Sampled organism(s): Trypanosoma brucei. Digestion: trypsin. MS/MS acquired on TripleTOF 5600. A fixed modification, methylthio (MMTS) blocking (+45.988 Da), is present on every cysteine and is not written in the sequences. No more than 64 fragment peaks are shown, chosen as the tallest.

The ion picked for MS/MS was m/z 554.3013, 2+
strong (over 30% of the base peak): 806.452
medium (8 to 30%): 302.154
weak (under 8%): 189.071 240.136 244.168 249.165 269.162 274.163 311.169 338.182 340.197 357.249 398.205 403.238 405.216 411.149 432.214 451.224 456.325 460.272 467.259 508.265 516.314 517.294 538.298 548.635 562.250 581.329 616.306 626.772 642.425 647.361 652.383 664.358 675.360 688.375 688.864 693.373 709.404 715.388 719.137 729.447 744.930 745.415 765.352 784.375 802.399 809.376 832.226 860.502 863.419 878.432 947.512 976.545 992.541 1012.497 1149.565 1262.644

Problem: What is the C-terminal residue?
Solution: L/I, leucine or isoleucine.

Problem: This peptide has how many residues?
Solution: 11 residues in total.

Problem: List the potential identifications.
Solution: MGIPGALQAHL
Estimated probability: 0.99

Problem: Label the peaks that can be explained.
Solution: 269.16 (y2), 340.20 (y3), 581.33 (y5), 652.38 (y6), 709.40 (y7), 806.45 (y8), 460.27 (y9(2+)), 976.55 (y10), 189.07 (b2), 302.15 (b3), 451.22 (y4-17), 274.16 (a3), 467.26 (internal PGALQ), 538.30 (internal PGALQA)
Probable co-eluting peptide: LYQPNVSMSSVVLPK/3 at m/z 554.64, with 244.17 (y2), 357.25 (y3), 405.22 (b3), 456.33 (y4), 616.31 (b5), 642.43 (y6), 715.39 (b6), 729.45 (y7), 860.50 (y8), 947.51 (y9)